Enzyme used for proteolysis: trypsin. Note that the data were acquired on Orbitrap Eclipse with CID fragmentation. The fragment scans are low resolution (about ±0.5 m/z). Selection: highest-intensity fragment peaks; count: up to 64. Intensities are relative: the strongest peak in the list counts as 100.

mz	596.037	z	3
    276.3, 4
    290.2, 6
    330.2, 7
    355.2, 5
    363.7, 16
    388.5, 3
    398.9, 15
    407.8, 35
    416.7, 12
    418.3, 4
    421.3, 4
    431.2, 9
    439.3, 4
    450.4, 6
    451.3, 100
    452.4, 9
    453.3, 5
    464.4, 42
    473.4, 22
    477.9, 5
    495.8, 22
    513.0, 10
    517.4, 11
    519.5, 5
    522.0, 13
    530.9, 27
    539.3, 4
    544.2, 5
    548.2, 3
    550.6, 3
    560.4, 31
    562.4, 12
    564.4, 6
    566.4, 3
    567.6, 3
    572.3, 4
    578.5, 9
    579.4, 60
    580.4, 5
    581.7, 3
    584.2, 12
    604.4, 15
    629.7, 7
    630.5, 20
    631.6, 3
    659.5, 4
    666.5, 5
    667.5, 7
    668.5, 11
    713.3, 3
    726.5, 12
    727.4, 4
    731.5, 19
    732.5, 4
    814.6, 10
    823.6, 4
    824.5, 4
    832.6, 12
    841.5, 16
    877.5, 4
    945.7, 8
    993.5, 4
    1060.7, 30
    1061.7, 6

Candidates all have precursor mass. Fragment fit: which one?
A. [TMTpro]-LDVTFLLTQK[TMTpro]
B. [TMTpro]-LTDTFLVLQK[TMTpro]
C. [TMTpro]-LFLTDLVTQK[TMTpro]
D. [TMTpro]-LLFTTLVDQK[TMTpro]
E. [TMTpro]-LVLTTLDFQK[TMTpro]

The answer is E. Number of matched b and y ions: 6 for A, 6 for B, 4 for C, 7 for D and 16 for E.

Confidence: near certain
Assigned peaks: y1 +K[TMTpro] = 451.3, y2 +Q = 579.4, y3 +F = 726.5, y3²⁺ = 363.7, y4 +D = 841.5, y4²⁺ = 421.3, y5²⁺ +L = 477.9, b1 +[TMTpro]-L = 418.3, b2 +V = 517.4, b3 +L = 630.5, b4 +T = 731.5, b5 +T = 832.6, b5²⁺ = 416.7, b6 +L = 945.7, b6²⁺ = 473.4, b7 +D = 1060.7, b7²⁺ = 530.9, b8²⁺ +F = 604.4, b9²⁺ +Q = 668.5, y2-NH3 = 562.4, y4-H2O = 823.6, y4-NH3 = 824.5, b5-H2O = 814.6, b5-H2O²⁺ = 407.8, b6-H2O²⁺ = 464.4, b7-H2O²⁺ = 522.0, b9-H2O²⁺ = 659.5, y1 M+1 = 452.4, y2 M+1 = 580.4, b3 M+1 = 631.6, y3 M+1 = 727.4, b4 M+1 = 732.5, b7 M+1 = 1061.7